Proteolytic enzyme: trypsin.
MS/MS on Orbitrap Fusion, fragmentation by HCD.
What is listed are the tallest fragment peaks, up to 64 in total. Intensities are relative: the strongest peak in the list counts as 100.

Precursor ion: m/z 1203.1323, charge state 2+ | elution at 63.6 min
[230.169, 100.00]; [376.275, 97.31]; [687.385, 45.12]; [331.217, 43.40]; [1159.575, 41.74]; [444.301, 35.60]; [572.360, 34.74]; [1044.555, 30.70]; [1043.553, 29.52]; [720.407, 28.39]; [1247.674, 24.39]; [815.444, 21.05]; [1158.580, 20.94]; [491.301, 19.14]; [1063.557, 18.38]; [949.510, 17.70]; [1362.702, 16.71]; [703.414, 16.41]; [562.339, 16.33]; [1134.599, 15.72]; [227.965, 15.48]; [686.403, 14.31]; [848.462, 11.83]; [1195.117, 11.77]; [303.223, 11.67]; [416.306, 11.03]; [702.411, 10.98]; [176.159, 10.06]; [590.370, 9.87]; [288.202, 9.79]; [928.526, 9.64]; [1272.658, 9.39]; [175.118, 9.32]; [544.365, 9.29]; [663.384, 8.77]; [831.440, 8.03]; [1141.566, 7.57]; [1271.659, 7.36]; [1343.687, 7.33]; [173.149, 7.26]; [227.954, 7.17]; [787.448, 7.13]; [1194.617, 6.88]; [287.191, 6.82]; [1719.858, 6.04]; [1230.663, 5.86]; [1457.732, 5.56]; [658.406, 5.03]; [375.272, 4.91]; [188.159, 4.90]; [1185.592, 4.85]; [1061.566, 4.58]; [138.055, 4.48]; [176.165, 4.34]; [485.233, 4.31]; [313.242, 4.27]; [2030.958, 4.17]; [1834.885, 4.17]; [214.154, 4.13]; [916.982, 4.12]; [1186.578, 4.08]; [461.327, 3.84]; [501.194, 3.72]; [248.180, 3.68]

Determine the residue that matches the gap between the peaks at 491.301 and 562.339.
A difference of 71.038 is observed; it matches alanine (A), residue mass 71.037.

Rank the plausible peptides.
#1 (+229.16)-TLQNELDDLANTQGTADK(+229.16) (99%)

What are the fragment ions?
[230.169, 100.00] cleaved tag; [376.275, 97.31] y1; [687.385, 45.12] ?; [331.217, 43.40] b1; [1159.575, 41.74] ?; [444.301, 35.60] b2; [572.360, 34.74] b3; [1044.555, 30.70] b7 13C; [1043.553, 29.52] b7; [720.407, 28.39] y5; [1247.674, 24.39] y10; [815.444, 21.05] b5; [1158.580, 20.94] b8; [491.301, 19.14] y2; [1063.557, 18.38] y8; [949.510, 17.70] y7; [1362.702, 16.71] y11; [703.414, 16.41] ?; [562.339, 16.33] y3; [1134.599, 15.72] y9; [227.965, 15.48] ?; [686.403, 14.31] b4; [848.462, 11.83] y6; [1195.117, 11.77] parent-NH3^2+ 13C; [303.223, 11.67] a1; [416.306, 11.03] a2; [702.411, 10.98] ?; [176.159, 10.06] ?; [590.370, 9.87] ?; [288.202, 9.79] ?; [928.526, 9.64] b6; [1272.658, 9.39] b9 13C; [175.118, 9.32] ?; [544.365, 9.29] a3; [663.384, 8.77] y4; [831.440, 8.03] y6-NH3; [1141.566, 7.57] ?; [1271.659, 7.36] b9; [1343.687, 7.33] ?; [173.149, 7.26] ?; [227.954, 7.17] ?; [787.448, 7.13] a5; [1194.617, 6.88] parent-NH3^2+; [287.191, 6.82] ?; [1719.858, 6.04] y14; [1230.663, 5.86] ?; [1457.732, 5.56] ?; [658.406, 5.03] a4; [375.272, 4.91] ?; [188.159, 4.90] ?; [1185.592, 4.85] ?; [1061.566, 4.58] ?; [138.055, 4.48] ?; [176.165, 4.34] ?; [485.233, 4.31] int(LQNE); [313.242, 4.27] ?; [2030.958, 4.17] ?; [1834.885, 4.17] ?; [214.154, 4.13] ?; [916.982, 4.12] ?; [1186.578, 4.08] ?; [461.327, 3.84] ?; [501.194, 3.72] ?; [248.180, 3.68] ?

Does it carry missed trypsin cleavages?
It has none.

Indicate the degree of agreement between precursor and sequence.
m/z calculated: 1203.1316. Resulting error: +0.5 ppm.

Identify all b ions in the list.
b1, b2, b3, b4, b5, b6, b7, b8 and b9.